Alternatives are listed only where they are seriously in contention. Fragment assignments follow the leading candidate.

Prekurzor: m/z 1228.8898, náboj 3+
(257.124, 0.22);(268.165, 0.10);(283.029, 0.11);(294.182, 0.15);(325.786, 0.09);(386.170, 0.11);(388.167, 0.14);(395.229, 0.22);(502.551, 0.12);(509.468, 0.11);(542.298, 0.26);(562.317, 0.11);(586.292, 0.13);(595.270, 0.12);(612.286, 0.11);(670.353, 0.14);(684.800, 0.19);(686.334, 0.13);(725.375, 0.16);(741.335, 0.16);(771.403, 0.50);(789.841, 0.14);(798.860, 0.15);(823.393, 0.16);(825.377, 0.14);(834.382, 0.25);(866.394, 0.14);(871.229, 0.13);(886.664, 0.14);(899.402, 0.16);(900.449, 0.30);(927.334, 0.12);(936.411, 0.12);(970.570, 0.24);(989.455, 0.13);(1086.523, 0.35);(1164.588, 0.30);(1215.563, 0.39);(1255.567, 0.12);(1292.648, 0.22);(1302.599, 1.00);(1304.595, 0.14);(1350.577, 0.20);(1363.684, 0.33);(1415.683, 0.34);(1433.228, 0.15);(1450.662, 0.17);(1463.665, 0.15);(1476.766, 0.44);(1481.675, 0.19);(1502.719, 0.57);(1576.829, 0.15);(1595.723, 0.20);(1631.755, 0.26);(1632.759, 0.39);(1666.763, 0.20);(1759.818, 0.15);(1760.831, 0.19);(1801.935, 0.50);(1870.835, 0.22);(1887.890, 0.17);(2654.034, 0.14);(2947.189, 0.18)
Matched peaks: 294.182 y2 +FK; 395.229 y3 +T; 542.298 y4 +F; 670.353 y5 +Q; 771.403 y6 +T; 900.449 y7 +E; 1086.523 y8 +W; 1215.563 y9 +E; 1302.599 y10 +S; 1415.683 y11 +L; 1502.719 y12 +S; 1631.755 y13 +E; 1759.818 y14 +Q; 1887.890 y15 +Q; 686.334 b6; 823.393 b7 +H; 684.800 b12²⁺; 1481.675 b13 +L; 741.335 b13²⁺; 1595.723 b14 +N; 1666.763 b15 +A; 899.402 b16²⁺ +M; 1870.835 y15-NH3; 1350.577 b12-H2O; 1463.665 b13-H2O; 789.841 b14-NH3²⁺; 825.377 b15-NH3²⁺; 257.124 internal-QQ; 386.170 internal-QQE; 388.167 internal-MQQ; 1632.759 y13 M+1; 1760.831 y14 M+1
Match: EALKDEHDDLSDLNAMQQESLSEWETQFTFK
Match confidence: 0.99
Monoisotopic mass: 3683.6574 Da | Backbone bonds with an ion: 20 of 30 | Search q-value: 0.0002 | Taxon: Sparus aurata | Observed mass: 3683.648 Da | Order taken from the database: E1-E6, D8-D12, F30-K31

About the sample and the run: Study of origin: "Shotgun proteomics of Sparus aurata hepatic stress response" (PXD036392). Sample origin: Sparus aurata. The protein sample was treated with trypsin for digestion. The spectra were recorded on Q Exactive.